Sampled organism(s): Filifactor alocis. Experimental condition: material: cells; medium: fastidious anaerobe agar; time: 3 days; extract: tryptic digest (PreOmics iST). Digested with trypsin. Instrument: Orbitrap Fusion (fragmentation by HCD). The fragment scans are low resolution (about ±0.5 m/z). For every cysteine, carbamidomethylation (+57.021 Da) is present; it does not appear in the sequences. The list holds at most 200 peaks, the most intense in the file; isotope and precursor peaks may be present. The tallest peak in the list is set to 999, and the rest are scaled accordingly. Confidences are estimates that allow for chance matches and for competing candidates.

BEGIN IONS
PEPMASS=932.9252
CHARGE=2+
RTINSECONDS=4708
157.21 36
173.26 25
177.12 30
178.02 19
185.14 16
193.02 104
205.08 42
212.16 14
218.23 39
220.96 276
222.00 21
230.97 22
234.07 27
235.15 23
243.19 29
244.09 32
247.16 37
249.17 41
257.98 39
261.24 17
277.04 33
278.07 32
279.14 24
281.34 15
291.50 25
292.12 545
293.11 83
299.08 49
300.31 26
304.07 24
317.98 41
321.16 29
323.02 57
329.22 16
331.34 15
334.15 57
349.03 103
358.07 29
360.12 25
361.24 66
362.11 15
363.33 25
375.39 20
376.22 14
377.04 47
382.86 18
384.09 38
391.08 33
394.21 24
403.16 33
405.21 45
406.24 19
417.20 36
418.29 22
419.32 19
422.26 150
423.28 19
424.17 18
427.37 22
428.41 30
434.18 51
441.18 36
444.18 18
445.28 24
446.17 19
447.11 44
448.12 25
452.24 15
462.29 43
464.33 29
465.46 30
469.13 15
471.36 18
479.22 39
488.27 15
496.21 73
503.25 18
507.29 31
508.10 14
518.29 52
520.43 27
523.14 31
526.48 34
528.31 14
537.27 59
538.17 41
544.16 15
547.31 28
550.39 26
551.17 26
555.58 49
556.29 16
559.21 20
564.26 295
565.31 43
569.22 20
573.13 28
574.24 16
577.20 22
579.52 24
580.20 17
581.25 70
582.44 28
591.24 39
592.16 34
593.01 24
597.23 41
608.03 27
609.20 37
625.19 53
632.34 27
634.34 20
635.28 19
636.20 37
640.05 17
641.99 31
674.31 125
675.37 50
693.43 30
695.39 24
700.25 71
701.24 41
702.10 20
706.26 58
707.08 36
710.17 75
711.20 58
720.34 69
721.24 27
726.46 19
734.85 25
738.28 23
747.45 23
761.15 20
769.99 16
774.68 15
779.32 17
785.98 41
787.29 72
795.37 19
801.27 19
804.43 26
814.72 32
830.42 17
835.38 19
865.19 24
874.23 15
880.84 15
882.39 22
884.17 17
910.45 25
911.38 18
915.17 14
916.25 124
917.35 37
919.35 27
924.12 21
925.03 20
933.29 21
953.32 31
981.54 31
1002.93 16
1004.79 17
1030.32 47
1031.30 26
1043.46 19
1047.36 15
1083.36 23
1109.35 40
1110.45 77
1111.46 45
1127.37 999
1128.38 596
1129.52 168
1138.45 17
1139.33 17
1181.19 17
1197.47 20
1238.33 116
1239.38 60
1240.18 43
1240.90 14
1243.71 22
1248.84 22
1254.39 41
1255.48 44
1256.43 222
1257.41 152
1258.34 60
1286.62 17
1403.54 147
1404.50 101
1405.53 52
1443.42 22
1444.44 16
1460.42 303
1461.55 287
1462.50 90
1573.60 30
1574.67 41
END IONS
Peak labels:
193.02,a2
220.96,b2
292.12,b3
422.26,y4
423.28,y4 M+1
434.18,a5
537.27,y5
564.26,y10++
581.25,a6
591.24,b6-H2O
609.20,b6
700.25,y6
701.24,y6 M+1
738.28,b7
916.25,y8
917.35,y8 M+1
1030.32,y9
1031.30,y9 M+1
1109.35,y10-H2O
1127.37,y10
1128.38,y10 M+1
1238.33,y11-H2O
1256.43,y11
1257.41,y11 M+1
1403.54,y12
1404.50,y12 M+1
1460.42,y13
1461.55,y13 M+1
1573.60,y14
Best match: GYALGFEPNSEYDGFAK, 99%
Mods: none
Molecular formula: C86H117N19O28
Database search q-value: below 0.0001
Organism: Filifactor alocis
Precursor neutral mass: 1863.836 Da